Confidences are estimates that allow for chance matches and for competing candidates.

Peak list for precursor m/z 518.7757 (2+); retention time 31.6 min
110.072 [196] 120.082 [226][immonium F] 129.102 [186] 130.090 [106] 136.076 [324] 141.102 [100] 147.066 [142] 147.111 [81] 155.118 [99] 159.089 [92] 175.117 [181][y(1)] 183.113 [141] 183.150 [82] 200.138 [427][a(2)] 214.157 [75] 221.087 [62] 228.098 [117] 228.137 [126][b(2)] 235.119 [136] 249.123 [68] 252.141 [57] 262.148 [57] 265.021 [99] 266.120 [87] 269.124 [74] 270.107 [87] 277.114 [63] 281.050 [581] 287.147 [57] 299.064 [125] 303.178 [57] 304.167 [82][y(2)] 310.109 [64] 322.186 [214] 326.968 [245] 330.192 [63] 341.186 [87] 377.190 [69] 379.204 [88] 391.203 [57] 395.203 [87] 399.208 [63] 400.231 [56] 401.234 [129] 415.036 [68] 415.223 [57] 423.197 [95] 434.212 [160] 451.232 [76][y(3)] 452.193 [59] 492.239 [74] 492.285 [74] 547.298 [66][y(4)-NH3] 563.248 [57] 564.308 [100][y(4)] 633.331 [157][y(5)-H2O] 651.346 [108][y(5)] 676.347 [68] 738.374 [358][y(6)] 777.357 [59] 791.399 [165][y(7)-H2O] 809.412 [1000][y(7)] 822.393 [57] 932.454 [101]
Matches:
  NIASSIFER, 99%
Theoretical neutral mass: 1035.5349 Da
Bonds covered: 7 of 8
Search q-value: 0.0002
From protein: Dynein axonemal intermediate chain 2 (DNAI2, G1SX48)
Precursor neutral mass: 1035.537 Da

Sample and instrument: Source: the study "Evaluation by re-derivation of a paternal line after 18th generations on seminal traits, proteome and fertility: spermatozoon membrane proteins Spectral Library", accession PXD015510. Origin (species): Oryctolagus cuniculus cuniculus. Pooled sperm membrane protein extracts resolved by 1D SDS-PAGE, 5 gel slices in-gel trypsin digested; nanoLC C18 30-min gradient on TripleTOF 5600, data-dependent acquisition for SWATH spectral library. Recorded for this sample: strain: paternal line R; material: spermatozoa. Digestion: trypsin. What were the spectra measured on? TripleTOF 5600.